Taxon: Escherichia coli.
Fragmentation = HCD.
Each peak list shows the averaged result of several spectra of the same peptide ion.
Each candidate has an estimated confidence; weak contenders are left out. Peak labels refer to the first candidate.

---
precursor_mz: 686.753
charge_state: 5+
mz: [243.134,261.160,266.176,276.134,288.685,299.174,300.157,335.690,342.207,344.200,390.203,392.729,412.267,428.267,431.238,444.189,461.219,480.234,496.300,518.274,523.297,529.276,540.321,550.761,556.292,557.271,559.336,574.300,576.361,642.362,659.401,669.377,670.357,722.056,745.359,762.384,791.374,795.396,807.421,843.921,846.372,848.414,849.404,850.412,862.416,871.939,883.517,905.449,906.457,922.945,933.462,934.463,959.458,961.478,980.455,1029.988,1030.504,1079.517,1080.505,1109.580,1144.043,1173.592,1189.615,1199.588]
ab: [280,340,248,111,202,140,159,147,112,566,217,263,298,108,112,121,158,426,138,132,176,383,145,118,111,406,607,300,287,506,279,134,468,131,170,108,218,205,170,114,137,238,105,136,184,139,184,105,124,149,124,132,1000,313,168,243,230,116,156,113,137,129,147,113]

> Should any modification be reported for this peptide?
No modification to report.

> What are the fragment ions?
  431.238 y3+
  518.274 y4+
  791.374 y7+
  862.416 y8+
  959.458 y9+
  480.234 y9++
  922.945 y16++
  980.455 y17++
  1029.988 y18++
  1079.517 y19++
  1144.043 y20++
  1030.504 y27+++
  412.267 b4+
  559.336 b5+
  344.200 b6++
  392.729 b7++
  883.517 b8+
  849.404 y15-H2O++
  669.377 b6-H2O+
  670.357 b6-NH3+
  335.690 b6-NH3++
  243.134 LE internal
  261.160 FL internal
  276.134 FQ internal
  342.207 LEV internal
  390.203 FLE internal

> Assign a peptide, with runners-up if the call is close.
1. LRAAFQPVFLEVVDESYRHNVPAGSESHFK [0.99]

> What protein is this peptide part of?
DNA-binding transcriptional regulator BolA (bolA, P0ABE2), residues 11 to 40.

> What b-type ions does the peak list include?
b4, b5, b6, b7 and b8.

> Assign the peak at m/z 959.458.
The signal at m/z 959.458 is annotated y9+: the last 9 residues (PAGSESHFK), charge 1+.